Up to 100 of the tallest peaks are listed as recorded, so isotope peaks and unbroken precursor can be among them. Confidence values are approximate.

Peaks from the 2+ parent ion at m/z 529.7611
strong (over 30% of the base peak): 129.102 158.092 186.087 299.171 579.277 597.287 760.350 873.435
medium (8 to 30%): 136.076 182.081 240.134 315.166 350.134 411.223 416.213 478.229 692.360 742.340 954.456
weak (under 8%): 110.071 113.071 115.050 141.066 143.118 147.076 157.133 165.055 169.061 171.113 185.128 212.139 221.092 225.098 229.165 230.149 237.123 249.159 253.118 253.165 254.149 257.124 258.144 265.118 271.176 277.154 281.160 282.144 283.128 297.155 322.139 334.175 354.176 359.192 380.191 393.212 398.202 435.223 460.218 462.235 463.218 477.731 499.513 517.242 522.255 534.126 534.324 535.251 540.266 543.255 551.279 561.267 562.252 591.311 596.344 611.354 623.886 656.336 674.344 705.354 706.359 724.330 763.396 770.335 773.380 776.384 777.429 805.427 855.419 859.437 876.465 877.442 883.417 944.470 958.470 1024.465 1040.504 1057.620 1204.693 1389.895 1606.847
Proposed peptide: NAIYGEKTY (99%)
Formula: C48H71N11O16
Monoisotopic mass: 1057.5080 Da
Error: -0.4 ppm
Share of listed intensity explained: 76%
Backbone bonds with an ion: 8 of 8
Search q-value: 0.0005
Precursor neutral mass: 1057.508 Da
Ion assignments:
136.076: Imm-Y
157.133: internal-AI-CO
158.092: a2
169.061: b2-NH3
182.081: y1
185.128: internal-AI
186.087: b2
212.139: internal-KT-H2O
221.092: internal-YG
230.149: internal-KT
240.134: internal-EK-H2O
249.159: internal-IY-CO
258.144: internal-EK
265.118: y2-H2O
271.176: a3
277.154: internal-IY
281.160: b3-H2O
282.144: b3-NH3
283.128: y2
297.155: internal-GEK-H2O
299.171: b3
315.166: internal-GEK
334.175: internal-IYG
350.134: internal-YGE
359.192: internal-EKT
393.212: y3-H2O
411.223: y3
416.213: internal-GEKT
462.235: b4
463.218: internal-IYGE
478.229: internal-YGEK
522.255: y4-H2O
540.266: y4
579.277: y5-H2O
597.287: y5
742.340: y6-H2O
760.350: y6
855.419: y7-H2O
859.437: b8-H2O
873.435: y7
877.442: b8
944.470: y8

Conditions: Experimental condition: organism: Homo sapiens infected with Mycobacterium bovis BCG; strain: THP-1; material: macrophage-like cells (PMA-differentiated); treatment: infection with BCG-GFP; extract: HLA class I-bound peptides (W6/32 immunoprecipitation); fraction: pooled even HPLC fractions. The peptides were measured without protease digestion. The mass spectrometer used for acquisition was Orbitrap Fusion Lumos.